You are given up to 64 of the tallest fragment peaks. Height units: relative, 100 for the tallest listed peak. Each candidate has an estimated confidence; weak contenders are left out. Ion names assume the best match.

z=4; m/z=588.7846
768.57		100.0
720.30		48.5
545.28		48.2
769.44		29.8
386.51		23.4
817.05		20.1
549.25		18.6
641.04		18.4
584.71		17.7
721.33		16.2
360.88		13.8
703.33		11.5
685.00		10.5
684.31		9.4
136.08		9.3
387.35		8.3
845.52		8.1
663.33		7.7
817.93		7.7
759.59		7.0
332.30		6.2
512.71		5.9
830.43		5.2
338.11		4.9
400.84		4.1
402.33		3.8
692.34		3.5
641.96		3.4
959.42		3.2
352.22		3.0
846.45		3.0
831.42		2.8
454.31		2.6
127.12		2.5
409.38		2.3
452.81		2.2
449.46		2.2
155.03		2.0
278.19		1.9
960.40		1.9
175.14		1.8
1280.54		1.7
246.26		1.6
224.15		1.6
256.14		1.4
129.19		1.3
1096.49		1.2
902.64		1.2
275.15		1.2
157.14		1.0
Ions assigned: y1 +R 175.14, y4 +AHA 454.31, y8 830.43, y9 +E 959.42, y10 +H 1096.49, y12 +PS 1280.54, y12^2 641.04, y13^2 +S 684.31, y15^2 +PA 768.57, y15^3 512.71, y16^2 +P 817.05, y16^3 545.28, y17^2 +G 845.52, b5 549.25, b6 +N 663.33, b6^2 332.30, b7 +G 720.30, b7^2 360.88, b8^2 +P 409.38, y15-H2O^2 759.59, a7 692.34, b7-NH3 or b21^3 703.33, imm Y 136.08, b7 13C 721.33, y8 13C 831.42, y9 13C 960.40
Candidate sequences:
  RSAAYNGPPASPSHETGAFAHAR - 0.99
Mass error: -2.7 ppm; Intensity explained: 73%; Bond coverage: 11 of 22; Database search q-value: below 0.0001; Source protein: Serine/threonine-protein kinase MARK1 (Mark1, Q8VHJ5); Location: 623-645; Taxon: Mus musculus; Order not shown by the fragments: R1-Y5, P9-A10, P12-S13, T16-F19, A20-A22

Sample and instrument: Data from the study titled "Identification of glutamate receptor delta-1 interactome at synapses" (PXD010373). Species: Mus musculus. The study maps proteins that bind the glutamate receptor delta-1 (GluD1) at developing synapses, to explain how it organises inhibitory synapses. GluD1 was immunoprecipitated from synaptic membrane fractions of postnatal day 15 mouse brains in three independent replicates, each compared with a control pull-down using total rabbit IgG. Peptides were generated by digestion with trypsin. Precursors were fragmented using HCD; instrument: Orbitrap Fusion Lumos. The fragment scans are low resolution (about ±0.5 m/z).